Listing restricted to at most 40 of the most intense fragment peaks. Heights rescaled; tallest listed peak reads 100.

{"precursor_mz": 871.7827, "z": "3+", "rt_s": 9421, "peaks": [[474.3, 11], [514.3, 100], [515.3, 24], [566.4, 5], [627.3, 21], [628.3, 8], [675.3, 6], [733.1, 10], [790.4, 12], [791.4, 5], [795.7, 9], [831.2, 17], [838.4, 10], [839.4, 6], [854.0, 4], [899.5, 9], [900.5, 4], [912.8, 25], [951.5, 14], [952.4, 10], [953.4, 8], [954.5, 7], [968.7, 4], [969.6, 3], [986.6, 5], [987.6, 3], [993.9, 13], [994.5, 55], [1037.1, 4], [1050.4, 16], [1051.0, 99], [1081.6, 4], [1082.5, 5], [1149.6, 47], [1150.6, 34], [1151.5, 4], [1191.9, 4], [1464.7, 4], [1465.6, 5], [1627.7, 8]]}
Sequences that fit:
#1 [+229.1629]-MIPSQISYPASQGAYYIPGQGR (probable, 90%)
PTMs: a TMT 6/10/11-plex tag on the N-terminus
Calculated monoisotopic mass: 2612.3260 Da
Precursor mass error: +0.1 ppm
Intensity explained: 76%
Bond coverage: 10 of 21
Source protein: Eukaryotic translation initiation factor 4 gamma 1 (EIF4G1, Q04637)
Location: 89-110
Neutral mass: 2612.326 Da
Stretches of unproven order: M1-I2, P3-I6, P9-Q12, P18-R22
Ions assigned:
  474.3 b2
  514.3 y5
  515.3 y5+i
  627.3 y6
  628.3 y6+i
  675.3 y13-H2O(2+)
  733.1 y14(2+)
  790.4 y7
  791.4 y7+i
  795.7 b13(2+)
  831.2 b14(2+)
  899.5 b6
  900.5 b6+i
  912.8 b15(2+)
  953.4 y8
  986.6 b7
  987.6 b7+i
  993.9 b16(2+)
  1051.0 b17(2+)
  1081.6 y10
  1149.6 b8
  1150.6 b8+i
  1464.7 y14
  1627.7 y15

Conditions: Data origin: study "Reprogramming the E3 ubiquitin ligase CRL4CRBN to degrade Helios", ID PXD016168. Sampled organism(s): Homo sapiens. The sample: run type: fraction series; strain: Jurkat; material: cells; health: T-cell acute lymphoblastic leukemia cell line; time: 4 hours; tmt channels: vehicle (DMSO) x3, ALV1 1 µM, ALV2 1 µM; fraction: 5. Proteins were proteolysed with trypsin. The mass spectrometer used was Orbitrap Fusion Lumos, with CID as the fragmentation method. Expect fragment mass errors of up to 0.5 m/z.